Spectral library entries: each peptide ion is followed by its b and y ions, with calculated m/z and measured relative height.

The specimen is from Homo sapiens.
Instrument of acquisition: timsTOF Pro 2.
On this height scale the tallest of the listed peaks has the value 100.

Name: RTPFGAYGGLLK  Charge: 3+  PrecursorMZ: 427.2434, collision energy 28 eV
258.156 [42] (b2)
355.209 [49] (b3)
430.302 [35] (y4)
487.324 [62] (y5)
559.299 [94] (b5)
630.336 [42] (b6)
650.387 [100] (y6)
721.424 [24] (y7)
778.446 [48] (y8)
907.442 [13] (b9)
1022.567 [25] (y10)

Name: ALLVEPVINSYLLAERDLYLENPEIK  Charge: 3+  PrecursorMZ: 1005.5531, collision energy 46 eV
298.213 [51] (b3)
397.281 [100] (b4)
486.292 [44] (y4)
526.324 [17] (b5)
600.335 [84] (y5)
617.322 [40] (y10++)
623.376 [28] (b6)
695.372 [33] (y11++)
722.445 [26] (b7)
729.378 [34] (y6)
842.462 [10] (y7)
949.572 [17] (b9)
1005.525 [22] (y8)
1005.567 [13] (b18++)
1033.544 [41] (y17++)
1090.565 [32] (y18++)
1118.609 [22] (y9)
1147.107 [34] (y19++)
1245.168 [62] (y21++)
1309.689 [34] (y22++)
1359.224 [24] (y23++)
1415.766 [26] (y24++)

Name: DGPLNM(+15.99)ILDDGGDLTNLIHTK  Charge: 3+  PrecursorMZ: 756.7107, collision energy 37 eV
248.160 [44] (y2)
270.108 [84] (b3)
383.193 [29] (b4)
385.219 [100] (y3)
470.285 [42] (y8++)
497.235 [45] (b5)
498.303 [24] (y4)
527.798 [65] (y9++)
556.309 [63] (y10++)
584.820 [39] (y11++)
611.388 [21] (y5)
642.333 [49] (y12++)
644.271 [75] (b6)
699.847 [23] (y13++)
725.430 [75] (y6)
756.389 [44] (y14++)
757.355 [61] (b7)
812.931 [40] (y15++)
826.478 [100] (y7)
870.439 [8] (b8)
886.448 [16] (y16++)
939.562 [33] (y8)
943.470 [46] (y17++)
985.466 [36] (b9)
1000.012 [29] (y18++)
1010.986 [43] (b19++)
1054.589 [18] (y9)
1100.493 [14] (b10)
1111.611 [34] (y10)
1157.514 [32] (b11)
1168.632 [38] (y11)
1214.536 [39] (b12)
1283.659 [4] (y12)
1329.563 [51] (b13)
1398.686 [34] (y13)
1442.647 [23] (b14)
1511.770 [45] (y14)

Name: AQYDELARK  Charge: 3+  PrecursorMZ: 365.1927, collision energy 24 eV
303.214 [35] (y2)
366.206 [37] (y6++)
374.251 [49] (y3)
447.738 [34] (y7++)
487.335 [60] (y4)
511.767 [48] (y8++)
616.378 [51] (y5)
731.405 [100] (y6)
894.468 [21] (y7)

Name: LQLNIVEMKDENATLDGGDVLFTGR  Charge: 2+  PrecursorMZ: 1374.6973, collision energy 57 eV
480.257 [100] (y4)
582.361 [47] (b5)
593.341 [50] (y5)
692.409 [37] (y6)
921.479 [54] (y9)
941.512 [48] (b8)
1069.607 [38] (b9)
1599.805 [7] (b14)

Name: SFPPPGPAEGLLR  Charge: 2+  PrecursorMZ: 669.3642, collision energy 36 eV
429.213 [91] (b4)
755.441 [48] (y7)
812.462 [60] (y8)
880.420 [73] (b9)
909.515 [95] (y9)
937.441 [55] (b10)
1006.568 [100] (y10)

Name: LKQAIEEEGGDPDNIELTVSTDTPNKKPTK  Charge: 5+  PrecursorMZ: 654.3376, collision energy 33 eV
370.245 [22] (b3)
441.282 [78] (b4)
471.251 [70] (b8++)
554.366 [60] (b5)
658.364 [20] (y12++)
683.409 [40] (b6)
708.888 [93] (y13++)
748.847 [100] (b14++)
765.430 [66] (y14++)
812.499 [50] (y7)
829.952 [10] (y15++)
913.547 [80] (y8)
1170.564 [94] (b11)

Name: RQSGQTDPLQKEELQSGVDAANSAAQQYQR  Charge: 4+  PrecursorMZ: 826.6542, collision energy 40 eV
303.178 [59] (y2)
466.241 [40] (y3)
476.236 [58] (y8++)
557.279 [23] (b5)
594.299 [40] (y4)
620.326 [40] (b11++)
658.327 [29] (b6)
684.847 [37] (b12++)
722.358 [60] (y5)
749.368 [79] (b13++)
773.354 [70] (b7)
793.395 [100] (y6)
805.910 [75] (b14++)
864.432 [53] (y7)
869.940 [27] (b15++)
870.406 [32] (b8)
913.456 [25] (b16++)
941.966 [31] (b17++)
951.464 [35] (y8)
983.490 [31] (b9)
991.500 [31] (b18++)
1049.014 [27] (b19++)
1065.507 [19] (y9)
1084.533 [26] (b20++)
1111.549 [11] (b10)
1120.051 [38] (b21++)
1136.544 [13] (y10)
1177.073 [45] (b22++)
1207.581 [4] (y11)
1256.107 [35] (b24++)
1266.128 [4] (y23++)
1291.626 [27] (b25++)
1323.641 [23] (y24++)